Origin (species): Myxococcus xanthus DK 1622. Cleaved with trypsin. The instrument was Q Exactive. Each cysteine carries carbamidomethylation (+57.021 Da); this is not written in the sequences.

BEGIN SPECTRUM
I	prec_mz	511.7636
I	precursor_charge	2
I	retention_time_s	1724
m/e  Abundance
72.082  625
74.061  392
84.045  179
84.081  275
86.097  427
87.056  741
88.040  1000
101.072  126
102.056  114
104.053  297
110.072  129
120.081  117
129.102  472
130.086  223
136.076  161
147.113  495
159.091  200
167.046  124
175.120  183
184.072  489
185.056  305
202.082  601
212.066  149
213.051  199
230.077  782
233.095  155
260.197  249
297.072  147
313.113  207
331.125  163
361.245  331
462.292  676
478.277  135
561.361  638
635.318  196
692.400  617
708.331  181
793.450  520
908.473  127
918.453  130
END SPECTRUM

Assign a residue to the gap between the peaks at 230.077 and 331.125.
Delta = 101.048; match: threonine (T) (residue mass 101.048).

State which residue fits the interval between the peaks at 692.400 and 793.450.
They sit 101.050 apart, and that matches threonine (T) (residue mass 101.048).

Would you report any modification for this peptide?
Modifications to report: none.

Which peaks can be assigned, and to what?
y(1) 147.113; y(2) 260.197; y(3) 361.245; y(4) 462.292; y(5) 561.361; y(6) 692.400; y(7) 793.450; y(8) 908.473; b(2) 230.077; b(3) 331.125; y(1)-H2O 129.102; y(1)-NH3 130.086; b(2)-H2O 212.066; b(2)-NH3 213.051; b(3)-H2O 313.113; a(1) 87.056; a(2) 202.082; internal-TM 233.095; immonium V 72.082; immonium T 74.061; immonium K-NH3 84.081; immonium L/I 86.097; immonium D 88.040; immonium M 104.053

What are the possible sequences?
NDTMVTTLK
How sure: 99%

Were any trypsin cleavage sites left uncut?
Zero.

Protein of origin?
Thioredoxin domain-containing protein (MXAN_0290, Q1DFK3), residues 70 to 78.

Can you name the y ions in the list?
y1, y2, y3, y4, y5, y6, y7 and y8.